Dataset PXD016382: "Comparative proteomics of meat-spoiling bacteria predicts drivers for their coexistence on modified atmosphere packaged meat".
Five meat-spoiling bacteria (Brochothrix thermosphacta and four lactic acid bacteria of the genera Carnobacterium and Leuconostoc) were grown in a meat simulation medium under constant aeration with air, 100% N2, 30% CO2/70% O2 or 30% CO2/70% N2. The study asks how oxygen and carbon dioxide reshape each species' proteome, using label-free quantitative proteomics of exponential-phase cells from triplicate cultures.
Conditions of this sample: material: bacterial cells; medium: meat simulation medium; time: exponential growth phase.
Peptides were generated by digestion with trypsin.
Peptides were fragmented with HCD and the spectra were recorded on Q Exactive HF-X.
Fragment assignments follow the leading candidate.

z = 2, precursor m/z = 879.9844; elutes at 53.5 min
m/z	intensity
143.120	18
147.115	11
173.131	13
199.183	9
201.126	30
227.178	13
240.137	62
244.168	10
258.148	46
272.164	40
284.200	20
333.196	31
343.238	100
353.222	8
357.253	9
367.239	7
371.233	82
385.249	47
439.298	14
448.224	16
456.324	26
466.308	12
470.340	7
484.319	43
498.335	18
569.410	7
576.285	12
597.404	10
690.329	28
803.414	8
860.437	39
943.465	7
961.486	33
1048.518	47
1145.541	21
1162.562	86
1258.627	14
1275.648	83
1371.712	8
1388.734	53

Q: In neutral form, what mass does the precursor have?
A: The value is 1757.954 Da, the product of (m/z − 1.00728) and 2.

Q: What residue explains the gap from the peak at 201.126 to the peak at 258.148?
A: They sit 57.022 apart, and that matches glycine (G) (residue mass 57.021).

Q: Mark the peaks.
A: [(147.115, "y1"), (173.131, "a2"), (199.183, "int II-28"), (201.126, "b2"), (227.178, "int II"), (240.137, "b3-18"), (258.148, "b3"), (272.164, "int TGI"), (284.200, "int GII"), (333.196, "y2"), (343.238, "a4"), (353.222, "b4-18"), (371.233, "b4"), (385.249, "int TGII"), (448.224, "y3"), (456.324, "a5"), (466.308, "b5-18"), (484.319, "b5"), (569.410, "a6"), (576.285, "y4"), (597.404, "b6"), (690.329, "y5"), (803.414, "y6"), (860.437, "y7"), (961.486, "y8"), (1048.518, "y9"), (1145.541, "y10-17"), (1162.562, "y10"), (1258.627, "y11-17"), (1275.648, "y11"), (1371.712, "y12-17"), (1388.734, "y12")]

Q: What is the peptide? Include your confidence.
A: VTGIILNSTGLNQDWK
Probability: 99%

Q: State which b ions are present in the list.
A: b2, b3, b4, b5 and b6.

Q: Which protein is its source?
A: Peptide ABC transporter substrate-binding protein (KII88_05385, A0AB35G070, Leuconostoc gelidum), residues 525 to 540; it is shared, with other genes numbering 1.

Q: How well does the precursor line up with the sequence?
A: The expected m/z is 879.9729, making the error +13.1 ppm.